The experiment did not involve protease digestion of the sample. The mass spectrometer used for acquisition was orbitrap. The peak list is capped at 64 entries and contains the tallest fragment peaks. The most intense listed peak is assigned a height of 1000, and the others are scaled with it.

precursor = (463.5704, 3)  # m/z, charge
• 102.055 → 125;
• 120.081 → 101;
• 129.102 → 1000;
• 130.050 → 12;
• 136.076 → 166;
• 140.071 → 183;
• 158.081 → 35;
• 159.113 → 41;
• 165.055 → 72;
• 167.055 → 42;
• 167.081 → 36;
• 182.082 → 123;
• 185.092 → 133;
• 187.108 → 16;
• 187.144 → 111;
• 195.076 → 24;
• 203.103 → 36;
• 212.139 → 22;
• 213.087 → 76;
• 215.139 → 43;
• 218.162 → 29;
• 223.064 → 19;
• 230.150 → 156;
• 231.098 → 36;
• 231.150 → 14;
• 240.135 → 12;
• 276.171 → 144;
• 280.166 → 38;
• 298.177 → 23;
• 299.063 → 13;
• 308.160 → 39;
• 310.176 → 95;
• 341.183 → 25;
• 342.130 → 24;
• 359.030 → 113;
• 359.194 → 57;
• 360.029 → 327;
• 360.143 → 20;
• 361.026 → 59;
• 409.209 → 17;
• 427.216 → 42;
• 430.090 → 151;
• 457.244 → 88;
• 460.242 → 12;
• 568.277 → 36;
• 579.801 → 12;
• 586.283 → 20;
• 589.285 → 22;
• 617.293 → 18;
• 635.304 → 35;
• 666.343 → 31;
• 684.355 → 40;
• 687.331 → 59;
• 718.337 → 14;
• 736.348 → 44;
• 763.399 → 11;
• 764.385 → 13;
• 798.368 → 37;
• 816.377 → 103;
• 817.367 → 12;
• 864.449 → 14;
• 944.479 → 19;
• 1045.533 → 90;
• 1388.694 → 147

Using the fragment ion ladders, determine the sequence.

Precursor record: m/z 463.5704 | charge 3+ | neutral mass 1387.689 Da.

y ladder from the C-terminus, baseline water + proton = 19.018:
y1 182.082: +163.064 = Y
y2 310.176: +128.094 = K
y3 457.244: +147.068 = F
y4 586.283: +129.039 = E
y5 687.331: +101.048 = T
y6 816.377: +129.046 = E
y7 944.479: +128.102 = K
y8 1045.533: +101.054 = T
MH+ - last y ion: 343.16 = an unread stretch

These singly charged ions give only part of the sequence: (343.16 Da)TKETEFKY.

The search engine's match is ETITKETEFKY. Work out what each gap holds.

The gap of 343.16 is ETI, calculated 343.174.
Calculated mass 1387.687 Da; observed 1387.689 Da.

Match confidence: high
Ions assigned:
  182.082 y1
  310.176 y2
  457.244 y3
  586.283 y4
  687.331 y5
  816.377 y6
  944.479 y7
  1045.533 y8
  579.801 y9(2+)
  231.098 b2
  568.277 y4-H2O
  798.368 y6-H2O
  213.087 b2-H2O
  427.216 b4-H2O
  684.355 b6-H2O
  102.055 a1
  203.103 a2
  1388.694 prec
  341.183 int(TKE-H2O)
  342.130 int(ETE-H2O)
  359.194 int(TKE)
  360.143 int(ETE)
  460.242 int(TKET)
  120.081 F immonium
  136.076 Y immonium